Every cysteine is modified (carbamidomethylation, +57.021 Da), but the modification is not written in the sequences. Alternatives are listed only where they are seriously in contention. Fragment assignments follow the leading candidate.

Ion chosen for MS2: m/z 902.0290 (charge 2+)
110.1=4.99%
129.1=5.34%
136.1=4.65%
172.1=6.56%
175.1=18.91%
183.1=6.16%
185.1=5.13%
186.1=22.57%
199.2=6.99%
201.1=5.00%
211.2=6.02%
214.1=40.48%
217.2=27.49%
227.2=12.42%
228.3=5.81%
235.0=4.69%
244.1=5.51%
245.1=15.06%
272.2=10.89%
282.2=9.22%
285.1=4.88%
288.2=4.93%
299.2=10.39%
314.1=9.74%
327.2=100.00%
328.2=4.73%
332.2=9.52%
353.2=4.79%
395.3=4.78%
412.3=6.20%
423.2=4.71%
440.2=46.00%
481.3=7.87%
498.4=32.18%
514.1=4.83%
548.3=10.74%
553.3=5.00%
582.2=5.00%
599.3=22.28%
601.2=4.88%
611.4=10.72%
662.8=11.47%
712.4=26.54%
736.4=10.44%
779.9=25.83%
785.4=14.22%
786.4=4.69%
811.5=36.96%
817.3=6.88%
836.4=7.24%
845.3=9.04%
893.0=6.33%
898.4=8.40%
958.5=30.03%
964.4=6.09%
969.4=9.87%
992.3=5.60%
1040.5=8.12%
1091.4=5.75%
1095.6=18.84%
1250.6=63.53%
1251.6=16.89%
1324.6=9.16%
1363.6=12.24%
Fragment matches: 175.1 y1+, 599.3 y6+, 785.4 y8+, 898.4 y9+, 969.4 y10+, 1040.5 y11+, 1250.6 y13+, 1363.6 y14+, 845.3 y17++, 214.1 b2+, 327.2 b3+, 440.2 b4+, 553.3 b5+, 582.2 y6-NH3+, 423.2 b4-NH3+, 186.1 a2+, 299.2 a3+, 412.3 a4+, 893.0 parent-H2O++, 786.4 y8+ isotope, 1251.6 y13+ isotope
Candidate: NVLIIPLAALGEPVGGNR (confidence 99%)
Modified residues: none
Elemental formula: C81H139N23O23
Matched intensity: 49%
Order not fixed by the main ion series: P6-L7, G11-E12, P13-N17

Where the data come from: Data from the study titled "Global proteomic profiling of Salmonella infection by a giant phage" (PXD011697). The sample was taken from Salmonella phage SPN3US. The sample: material: cells; medium: M9CA medium with glucose. Protease: trypsin. Instrument: Orbitrap Fusion Lumos. MS2 resolution: low (0.5 m/z tolerance).